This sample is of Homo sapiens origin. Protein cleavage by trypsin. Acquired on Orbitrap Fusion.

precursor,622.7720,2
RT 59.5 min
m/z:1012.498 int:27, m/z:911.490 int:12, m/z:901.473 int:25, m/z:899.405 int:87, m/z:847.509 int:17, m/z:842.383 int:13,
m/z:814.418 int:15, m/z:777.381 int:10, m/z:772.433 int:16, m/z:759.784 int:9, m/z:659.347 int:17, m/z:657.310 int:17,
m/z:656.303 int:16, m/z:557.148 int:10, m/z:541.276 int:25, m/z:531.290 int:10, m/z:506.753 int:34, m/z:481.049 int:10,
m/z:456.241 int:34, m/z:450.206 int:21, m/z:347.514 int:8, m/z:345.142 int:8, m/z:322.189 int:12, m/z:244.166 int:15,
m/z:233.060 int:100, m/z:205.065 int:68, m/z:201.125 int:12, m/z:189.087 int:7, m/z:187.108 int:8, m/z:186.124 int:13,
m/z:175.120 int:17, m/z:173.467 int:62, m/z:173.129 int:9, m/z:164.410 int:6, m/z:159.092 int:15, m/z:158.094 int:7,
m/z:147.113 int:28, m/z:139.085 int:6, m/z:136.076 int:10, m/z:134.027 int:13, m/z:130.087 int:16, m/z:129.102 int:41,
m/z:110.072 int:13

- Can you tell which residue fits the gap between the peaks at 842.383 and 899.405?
  Measured gap 57.022 versus residue mass 57.021: a match to glycine (G).

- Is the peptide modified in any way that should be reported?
  Yes, report carboxymethylation on C1.

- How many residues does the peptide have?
  Residue count: 10.

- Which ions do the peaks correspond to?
  110.072: imm H; 129.102: y1-H2O; 130.087: y1-NH3; 134.027: a1; 147.113: y1; 159.092: imm W; 205.065: a2; 233.060: b2; 450.206: y7^2; 506.753: y8^2; 541.276: y4; 656.303: y5; 842.383: y6; 899.405: y7; 1012.498: y8

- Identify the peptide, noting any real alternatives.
  C[+58.0055]ALGWDHQEK
Confidence in the match: 99%

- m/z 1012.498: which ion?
  The peak at m/z 1012.498 is y8: the last 8 residues (LGWDHQEK), charge 1+.

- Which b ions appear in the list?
  b2.

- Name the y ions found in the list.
  y1, y4, y5, y6, y7 and y8.